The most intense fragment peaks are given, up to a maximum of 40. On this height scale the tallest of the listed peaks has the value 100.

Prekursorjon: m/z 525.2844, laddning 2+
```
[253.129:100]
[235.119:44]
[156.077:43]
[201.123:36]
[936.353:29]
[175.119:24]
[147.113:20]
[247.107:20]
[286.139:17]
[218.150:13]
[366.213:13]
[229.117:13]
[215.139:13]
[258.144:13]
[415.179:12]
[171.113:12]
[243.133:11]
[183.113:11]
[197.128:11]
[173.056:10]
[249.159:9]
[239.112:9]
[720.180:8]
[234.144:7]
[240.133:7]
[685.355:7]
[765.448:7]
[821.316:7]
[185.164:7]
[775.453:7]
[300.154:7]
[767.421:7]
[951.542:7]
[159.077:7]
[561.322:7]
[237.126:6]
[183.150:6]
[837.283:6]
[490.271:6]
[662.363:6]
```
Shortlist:
#1 DGLEVAVLPH | 99%
PTMs: none
Formula: C47H76N12O15
Error: -1.0 ppm
Intensity explained: 43%
Species: Homo sapiens
Measured neutral mass: 1048.554 Da
Cleavage: one end was not made by the enzyme
Annotation:
```
[253.129:100] y2
[235.119:44] y2-H2O
[156.077:43] y1
[201.123:36] unknown
[936.353:29] unknown
[175.119:24] unknown
[147.113:20] unknown
[247.107:20] unknown
[286.139:17] b3
[218.150:13] unknown
[366.213:13] y3
[229.117:13] unknown
[215.139:13] unknown
[258.144:13] a3
[415.179:12] b4
[171.113:12] unknown
[243.133:11] unknown
[183.113:11] unknown
[197.128:11] unknown
[173.056:10] b2
[249.159:9] unknown
[239.112:9] unknown
[720.180:8] unknown
[234.144:7] unknown
[240.133:7] unknown
[685.355:7] unknown
[765.448:7] unknown
[821.316:7] unknown
[185.164:7] unknown
[775.453:7] unknown
[300.154:7] int. GLE
[767.421:7] unknown
[951.542:7] unknown
[159.077:7] unknown
[561.322:7] unknown
[237.126:6] unknown
[183.150:6] unknown
[837.283:6] unknown
[490.271:6] unknown
[662.363:6] unknown
```

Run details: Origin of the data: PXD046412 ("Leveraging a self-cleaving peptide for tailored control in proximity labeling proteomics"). The origin of the sample is Homo sapiens. Experimental condition: material: cells; extract: streptavidin pull-down of biotinylated proteins. Digestion: trypsin. Spectra from Q Exactive HF. Peaks come from MaxQuant's processed lists, in which most multiply charged fragments are given as 1+.